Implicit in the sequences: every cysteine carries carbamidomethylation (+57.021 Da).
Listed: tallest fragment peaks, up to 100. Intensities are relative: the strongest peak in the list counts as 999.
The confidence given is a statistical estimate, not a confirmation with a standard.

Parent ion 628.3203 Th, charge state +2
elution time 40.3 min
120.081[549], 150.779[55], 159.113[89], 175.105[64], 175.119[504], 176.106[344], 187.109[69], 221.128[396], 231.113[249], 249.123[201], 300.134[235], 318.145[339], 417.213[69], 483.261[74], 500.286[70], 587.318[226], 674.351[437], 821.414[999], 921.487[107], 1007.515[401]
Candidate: FTSVFSSPLDR [0.99]
Calculated mass: 1254.6245 Da
Cleavages seen: 6 of 10
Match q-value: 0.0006
Neutral mass: 1254.626 Da
Order not fixed by the main ion series: F1-T2, S3-V4, P8-D10
Peaks accounted for:
175.119,y1
500.286,y4
587.318,y5
674.351,y6
821.414,y7
1007.515,y9
249.123,b2
483.261,y4-NH3
231.113,b2-H2O
318.145,b3-H2O
417.213,b4-H2O
221.128,a2
159.113,internal-SV-CO
187.109,internal-SV
120.081,F immonium

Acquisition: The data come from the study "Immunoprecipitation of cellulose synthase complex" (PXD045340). The sample material stems from Arabidopsis thaliana. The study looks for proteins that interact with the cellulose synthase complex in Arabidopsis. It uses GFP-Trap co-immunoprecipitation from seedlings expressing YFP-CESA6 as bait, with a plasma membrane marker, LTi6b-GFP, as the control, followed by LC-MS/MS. 10-day-old seedlings homogenised in Co-IP buffer; 5 mg protein incubated with GFP-Trap A beads, washed, on-bead trypsin digestion with DTT reduction and iodoacetamide alkylation; LC-MS/MS on Q Exactive; Proteome Discoverer 2.4 search. The sample: material: seedlings; genotype: expressing LTi6b-GFP; treatment: control bait LTi6b-GFP; time: 10 days old; extract: GFP-Trap immunoprecipitation, on-bead trypsin digest. Digestion of the proteins employed trypsin. Fragment spectra were generated by HCD and measured on Q Exactive.